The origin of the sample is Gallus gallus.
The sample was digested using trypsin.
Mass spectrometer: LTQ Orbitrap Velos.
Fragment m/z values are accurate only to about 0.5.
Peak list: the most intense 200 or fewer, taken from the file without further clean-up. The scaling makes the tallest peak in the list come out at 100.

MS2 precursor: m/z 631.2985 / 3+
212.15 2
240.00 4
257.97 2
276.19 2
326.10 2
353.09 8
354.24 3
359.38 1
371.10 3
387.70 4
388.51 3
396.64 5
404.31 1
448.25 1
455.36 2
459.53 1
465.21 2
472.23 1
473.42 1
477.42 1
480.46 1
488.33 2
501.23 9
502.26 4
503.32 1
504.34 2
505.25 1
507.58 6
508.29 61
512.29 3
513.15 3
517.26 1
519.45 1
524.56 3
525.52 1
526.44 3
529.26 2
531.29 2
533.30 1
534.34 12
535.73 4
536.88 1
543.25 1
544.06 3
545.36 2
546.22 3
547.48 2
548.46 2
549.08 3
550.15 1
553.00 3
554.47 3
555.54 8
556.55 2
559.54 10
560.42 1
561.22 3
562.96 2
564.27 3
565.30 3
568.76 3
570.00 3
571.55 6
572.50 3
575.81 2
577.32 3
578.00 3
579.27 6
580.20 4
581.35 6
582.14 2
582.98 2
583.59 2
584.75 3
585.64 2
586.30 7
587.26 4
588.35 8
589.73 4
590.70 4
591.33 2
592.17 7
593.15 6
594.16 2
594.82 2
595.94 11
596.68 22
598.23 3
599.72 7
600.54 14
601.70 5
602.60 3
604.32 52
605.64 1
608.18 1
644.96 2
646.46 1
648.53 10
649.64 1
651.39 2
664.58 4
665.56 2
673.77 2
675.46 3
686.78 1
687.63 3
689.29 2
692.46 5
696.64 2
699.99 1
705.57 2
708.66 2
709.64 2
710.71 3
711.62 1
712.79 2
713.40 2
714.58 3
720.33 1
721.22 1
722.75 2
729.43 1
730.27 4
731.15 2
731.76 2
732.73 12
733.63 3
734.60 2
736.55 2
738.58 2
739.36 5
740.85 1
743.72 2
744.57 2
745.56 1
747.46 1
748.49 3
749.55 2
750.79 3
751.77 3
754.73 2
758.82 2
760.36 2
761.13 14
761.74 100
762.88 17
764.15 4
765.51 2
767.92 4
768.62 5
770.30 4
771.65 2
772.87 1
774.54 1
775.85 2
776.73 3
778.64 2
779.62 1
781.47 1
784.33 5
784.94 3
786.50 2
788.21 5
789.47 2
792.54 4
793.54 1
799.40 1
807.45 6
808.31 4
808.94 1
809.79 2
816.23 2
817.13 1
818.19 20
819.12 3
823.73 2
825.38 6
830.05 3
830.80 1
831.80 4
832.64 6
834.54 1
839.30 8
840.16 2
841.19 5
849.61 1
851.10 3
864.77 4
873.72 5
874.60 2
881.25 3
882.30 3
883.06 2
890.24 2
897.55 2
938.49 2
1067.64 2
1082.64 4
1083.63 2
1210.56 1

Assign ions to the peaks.
761.74 is y12++, 508.29 is y12+++, 818.19 is y13++, 534.34 is y8++, 648.53 is y10++, 501.23 is y4, 825.38 is b7, 502.26 is y4 iso1, 371.10 is b3

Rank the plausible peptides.
QEIPEIDC[+57.0215]DQYPTRK
Conf.: 0.99

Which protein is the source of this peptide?
Ovoinhibitor (SPINK5, P10184), residues 263 to 277.

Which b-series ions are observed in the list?
b3 and b7.

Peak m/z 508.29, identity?
m/z 508.29: y12+++, the last 12 residues (PEIDCDQYPTRK), charge 3+.